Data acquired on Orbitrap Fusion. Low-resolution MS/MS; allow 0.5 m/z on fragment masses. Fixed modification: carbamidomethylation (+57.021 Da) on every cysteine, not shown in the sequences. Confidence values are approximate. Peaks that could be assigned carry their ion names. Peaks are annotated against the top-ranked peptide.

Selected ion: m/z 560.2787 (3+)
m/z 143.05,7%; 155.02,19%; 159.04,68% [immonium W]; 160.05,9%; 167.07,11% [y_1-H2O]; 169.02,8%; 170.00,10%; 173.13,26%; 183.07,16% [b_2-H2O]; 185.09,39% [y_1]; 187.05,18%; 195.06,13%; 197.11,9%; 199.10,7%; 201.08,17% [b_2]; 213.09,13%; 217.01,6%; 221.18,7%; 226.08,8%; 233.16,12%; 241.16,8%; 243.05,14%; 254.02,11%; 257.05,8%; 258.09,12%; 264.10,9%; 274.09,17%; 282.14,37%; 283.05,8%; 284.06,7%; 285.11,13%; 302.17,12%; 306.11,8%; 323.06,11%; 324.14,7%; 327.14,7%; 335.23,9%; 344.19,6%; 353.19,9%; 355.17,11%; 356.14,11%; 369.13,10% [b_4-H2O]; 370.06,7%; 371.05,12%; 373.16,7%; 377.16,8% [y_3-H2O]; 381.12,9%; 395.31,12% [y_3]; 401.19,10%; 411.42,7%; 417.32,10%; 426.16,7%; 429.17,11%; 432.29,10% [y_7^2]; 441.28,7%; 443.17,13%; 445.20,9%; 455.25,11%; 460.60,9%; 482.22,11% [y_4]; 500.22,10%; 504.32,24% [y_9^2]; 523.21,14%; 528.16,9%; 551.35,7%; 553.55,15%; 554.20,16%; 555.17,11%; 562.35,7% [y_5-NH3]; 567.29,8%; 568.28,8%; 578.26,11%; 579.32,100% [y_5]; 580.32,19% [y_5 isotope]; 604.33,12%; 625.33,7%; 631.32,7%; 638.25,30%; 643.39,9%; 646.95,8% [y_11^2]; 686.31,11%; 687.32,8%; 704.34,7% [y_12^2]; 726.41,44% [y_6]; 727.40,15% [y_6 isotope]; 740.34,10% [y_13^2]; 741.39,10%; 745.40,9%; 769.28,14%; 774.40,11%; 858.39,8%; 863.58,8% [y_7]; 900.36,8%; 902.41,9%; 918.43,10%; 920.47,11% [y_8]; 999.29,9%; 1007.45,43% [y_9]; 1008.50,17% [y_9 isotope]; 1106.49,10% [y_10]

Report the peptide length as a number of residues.
A total of 15 residues.

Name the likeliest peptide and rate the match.
EAADWVSGHFPSPIR(+10.01) [very high, 99%]

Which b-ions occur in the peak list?
b2.

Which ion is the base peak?
At m/z 579.32 the ion is y_5, which denotes the last 5 residues (PSPIR), charge 1+.

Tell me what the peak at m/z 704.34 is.
The signal at m/z 704.34 corresponds to y_12^2, namely the last 12 residues (DWVSGHFPSPIR), charge 2+.